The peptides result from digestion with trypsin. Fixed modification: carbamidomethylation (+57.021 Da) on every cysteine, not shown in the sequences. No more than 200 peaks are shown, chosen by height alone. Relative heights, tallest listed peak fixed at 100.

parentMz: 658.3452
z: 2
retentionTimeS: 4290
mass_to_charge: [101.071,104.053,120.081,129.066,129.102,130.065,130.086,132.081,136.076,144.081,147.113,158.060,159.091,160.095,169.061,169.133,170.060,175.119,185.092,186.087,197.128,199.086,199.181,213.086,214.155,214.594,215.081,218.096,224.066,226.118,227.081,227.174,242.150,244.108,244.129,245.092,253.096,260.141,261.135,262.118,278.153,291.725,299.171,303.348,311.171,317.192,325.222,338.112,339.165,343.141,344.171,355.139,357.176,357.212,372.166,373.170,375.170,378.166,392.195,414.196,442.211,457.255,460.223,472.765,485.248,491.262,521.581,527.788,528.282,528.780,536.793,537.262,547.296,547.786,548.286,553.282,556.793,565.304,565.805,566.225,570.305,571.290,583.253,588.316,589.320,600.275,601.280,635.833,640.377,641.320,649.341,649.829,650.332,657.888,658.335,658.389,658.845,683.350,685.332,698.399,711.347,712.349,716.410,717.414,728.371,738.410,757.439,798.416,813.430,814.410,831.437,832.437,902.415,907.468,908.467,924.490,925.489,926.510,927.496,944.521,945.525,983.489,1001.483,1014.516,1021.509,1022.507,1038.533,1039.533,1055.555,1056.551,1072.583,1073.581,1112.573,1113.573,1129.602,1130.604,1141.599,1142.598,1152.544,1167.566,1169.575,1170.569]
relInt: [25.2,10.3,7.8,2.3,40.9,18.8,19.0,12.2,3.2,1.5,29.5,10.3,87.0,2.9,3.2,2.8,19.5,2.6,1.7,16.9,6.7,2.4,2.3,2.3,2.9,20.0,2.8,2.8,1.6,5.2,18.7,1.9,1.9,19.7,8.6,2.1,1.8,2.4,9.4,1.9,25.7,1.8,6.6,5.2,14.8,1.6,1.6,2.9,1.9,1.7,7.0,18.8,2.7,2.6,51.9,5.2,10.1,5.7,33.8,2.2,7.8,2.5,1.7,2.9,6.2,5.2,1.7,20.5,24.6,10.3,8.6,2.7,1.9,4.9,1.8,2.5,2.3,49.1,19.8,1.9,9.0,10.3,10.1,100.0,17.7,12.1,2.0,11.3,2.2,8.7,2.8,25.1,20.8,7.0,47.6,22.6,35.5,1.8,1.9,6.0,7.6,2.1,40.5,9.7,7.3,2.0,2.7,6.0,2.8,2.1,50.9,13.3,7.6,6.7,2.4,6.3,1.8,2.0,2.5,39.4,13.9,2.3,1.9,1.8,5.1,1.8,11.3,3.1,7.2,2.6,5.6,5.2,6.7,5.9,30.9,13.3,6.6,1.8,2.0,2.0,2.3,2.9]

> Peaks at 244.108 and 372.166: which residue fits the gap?
Difference 128.058, in line with glutamine (Q) (residue mass 128.059).

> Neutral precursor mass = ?
1314.676 Da, calculated as (m/z − 1.00728) × 2.

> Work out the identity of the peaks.
m/z 147.113: y1 +K
m/z 278.153: y2 +M
m/z 392.195: y3 +N
m/z 491.262: y4 +V
m/z 588.316: y5 +P
m/z 716.410: y6 +K
m/z 831.437: y7 +D
m/z 944.521: y8 +L
m/z 472.765: y8^2+
m/z 1072.583: y9 +Q
m/z 536.793: y9^2+
m/z 1129.602: y10 +G
m/z 565.304: y10^2+
m/z 244.108: b2 +WG
m/z 372.166: b3 +Q
m/z 485.248: b4 +L
m/z 600.275: b5 +D
m/z 728.371: b6 +K
m/z 924.490: b8 +PV
m/z 1038.533: b9 +N
m/z 1169.575: b10 +M
m/z 129.102: y1-H2O
m/z 130.086: y1-NH3
m/z 260.141: y2-H2O
m/z 375.170: y3-NH3
m/z 571.290: y5-NH3
m/z 813.430: y7-H2O
m/z 814.410: y7-NH3
m/z 926.510: y8-H2O
m/z 927.496: y8-NH3
m/z 1055.555: y9-NH3
m/z 527.788: y9-H2O^2+
m/z 528.282: y9-NH3^2+
m/z 1112.573: y10-NH3
m/z 556.793: y10-NH3^2+
m/z 355.139: b3-NH3
m/z 583.253: b5-NH3
m/z 711.347: b6-NH3
m/z 907.468: b8-NH3
m/z 1021.509: b9-NH3
m/z 1152.544: b10-NH3
m/z 344.171: a3
m/z 457.255: a4
m/z 649.341: precursor-H2O^2+
m/z 649.829: precursor-NH3^2+
m/z 169.133: int PV-CO
m/z 186.087: int GQ
m/z 197.128: int PV
m/z 214.155: int QL-CO
m/z 242.150: int QL
m/z 244.129: int DK
m/z 299.171: int GQL
m/z 311.171: int PVN
m/z 325.222: int KPV
m/z 357.176: int QLD
m/z 357.212: int LDK
m/z 414.196: int GQLD
m/z 442.211: int PVNM
m/z 101.071: Q immonium
m/z 104.053: M immonium
m/z 159.091: W immonium
m/z 160.095: W immonium isotope
m/z 373.170: b3 isotope
m/z 528.780: y9-NH3^2+ isotope
m/z 565.805: y10^2+ isotope
m/z 589.320: y5 isotope
m/z 601.280: b5 isotope
m/z 650.332: precursor-NH3^2+ isotope
m/z 712.349: b6-NH3 isotope
m/z 717.414: y6 isotope
m/z 832.437: y7 isotope
m/z 908.467: b8-NH3 isotope
m/z 925.489: b8 isotope
m/z 945.525: y8 isotope
m/z 1022.507: b9-NH3 isotope
m/z 1039.533: b9 isotope
m/z 1056.551: y9-NH3 isotope
m/z 1073.581: y9 isotope
m/z 1113.573: y10-NH3 isotope
m/z 1130.604: y10 isotope
m/z 1170.569: b10 isotope

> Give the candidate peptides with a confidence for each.
WGQLDKPVNMK
ID confidence: 0.99